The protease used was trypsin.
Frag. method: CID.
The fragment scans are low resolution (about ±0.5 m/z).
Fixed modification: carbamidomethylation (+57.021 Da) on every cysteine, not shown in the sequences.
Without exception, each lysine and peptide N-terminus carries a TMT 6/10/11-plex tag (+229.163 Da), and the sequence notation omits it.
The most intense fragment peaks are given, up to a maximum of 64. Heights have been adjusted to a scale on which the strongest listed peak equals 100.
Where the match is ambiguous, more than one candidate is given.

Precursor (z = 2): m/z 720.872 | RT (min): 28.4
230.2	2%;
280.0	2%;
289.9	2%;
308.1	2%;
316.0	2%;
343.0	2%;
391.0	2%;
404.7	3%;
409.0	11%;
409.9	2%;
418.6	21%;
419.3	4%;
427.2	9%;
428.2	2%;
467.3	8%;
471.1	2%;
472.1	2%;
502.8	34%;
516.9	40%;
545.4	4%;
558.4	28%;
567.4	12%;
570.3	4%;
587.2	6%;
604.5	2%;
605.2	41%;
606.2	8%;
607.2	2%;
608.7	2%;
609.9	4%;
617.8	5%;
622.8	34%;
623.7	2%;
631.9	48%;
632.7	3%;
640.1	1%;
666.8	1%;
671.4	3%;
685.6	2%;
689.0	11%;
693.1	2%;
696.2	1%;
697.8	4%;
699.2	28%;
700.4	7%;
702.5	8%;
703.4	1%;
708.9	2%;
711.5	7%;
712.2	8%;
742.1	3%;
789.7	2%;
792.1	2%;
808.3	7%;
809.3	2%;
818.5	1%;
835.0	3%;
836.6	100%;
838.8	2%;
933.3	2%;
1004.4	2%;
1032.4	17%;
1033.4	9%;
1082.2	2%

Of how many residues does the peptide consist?
Its length is 10 residues.

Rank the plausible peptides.
1) LQVEHPVTEC - 99%

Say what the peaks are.
y(3) 409.0
y(3) 13C 409.9
b(5)(2+) 418.6
y(7)-H2O(2+) 427.2
b(7)(2+) 516.9
b(8)-H2O(2+) 558.4
b(8)(2+) 567.4
b(3) 570.3
y(5)-H2O 587.2
y(5) 605.2
y(5) 13C 606.2
b(9)(2+) 631.9
a(4) 671.4
b(4) 699.2
y(6) 742.1
a(5) 808.3
b(5) 836.6
b(7) 1032.4
b(7) 13C 1033.4

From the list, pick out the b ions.
b3, b4, b5, b7, b8 and b9.